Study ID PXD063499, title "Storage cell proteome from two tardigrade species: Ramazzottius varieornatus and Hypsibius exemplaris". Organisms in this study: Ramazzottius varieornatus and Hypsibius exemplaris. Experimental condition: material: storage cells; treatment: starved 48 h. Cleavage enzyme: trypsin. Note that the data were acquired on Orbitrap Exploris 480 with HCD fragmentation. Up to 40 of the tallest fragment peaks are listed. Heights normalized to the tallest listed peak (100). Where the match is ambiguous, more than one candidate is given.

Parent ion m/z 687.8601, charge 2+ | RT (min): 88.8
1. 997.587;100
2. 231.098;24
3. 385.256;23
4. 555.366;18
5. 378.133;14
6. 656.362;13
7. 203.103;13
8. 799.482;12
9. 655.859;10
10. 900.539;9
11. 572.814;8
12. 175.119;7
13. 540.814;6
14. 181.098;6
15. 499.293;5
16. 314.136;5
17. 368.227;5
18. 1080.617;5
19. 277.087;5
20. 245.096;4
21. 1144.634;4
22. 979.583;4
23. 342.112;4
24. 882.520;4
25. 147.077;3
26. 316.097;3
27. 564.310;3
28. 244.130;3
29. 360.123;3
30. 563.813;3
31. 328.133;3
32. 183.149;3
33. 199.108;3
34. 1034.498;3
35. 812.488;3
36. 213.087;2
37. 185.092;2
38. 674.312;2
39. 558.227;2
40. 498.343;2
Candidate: TEM(+15.99)PTIMGIPIR [99%]
Precursor mass error: +0.7 ppm
Matched intensity: 92%
Bonds covered: 8 of 11
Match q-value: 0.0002
Source protein: Vitellogenin (RvY_01073-1, A0A1D1UL42)
Protein positions: 959-970
Species: Ramazzottius varieornatus
Matched peaks:
1. 997.587;100 y9
2. 231.098;24 b2
3. 385.256;23 y3
4. 555.366;18 y5
5. 378.133;14 b3
6. 656.362;13 parent-CH4SO++ iso1
7. 203.103;13 a2
8. 799.482;12 y7
9. 655.859;10 parent-CH4SO++
10. 900.539;9 y8
11. 572.814;8 y10++
12. 175.119;7 y1
13. 540.814;6 y10-CH4SO++
14. 181.098;6 internal PT-H2O
15. 499.293;5 y9++
16. 314.136;5 b3-CH4SO
17. 368.227;5 y3-NH3
18. 1080.617;5 y10-CH4SO
19. 277.087;5 internal EM(+15.99)
20. 245.096;4 internal M(+15.99)P
21. 1144.634;4 y10
22. 979.583;4 y9-H2O
23. 342.112;4 unassigned
24. 882.520;4 y8-H2O
25. 147.077;3 unassigned
26. 316.097;3 unassigned
27. 564.310;3 y10-NH3++
28. 244.130;3 unassigned
29. 360.123;3 b3-H2O
30. 563.813;3 y10-H2O++
31. 328.133;3 unassigned
32. 183.149;3 unassigned
33. 199.108;3 internal PT
34. 1034.498;3 unassigned
35. 812.488;3 unassigned
36. 213.087;2 b2-H2O
37. 185.092;2 unassigned
38. 674.312;2 unassigned
39. 558.227;2 b5-H2O
40. 498.343;2 y4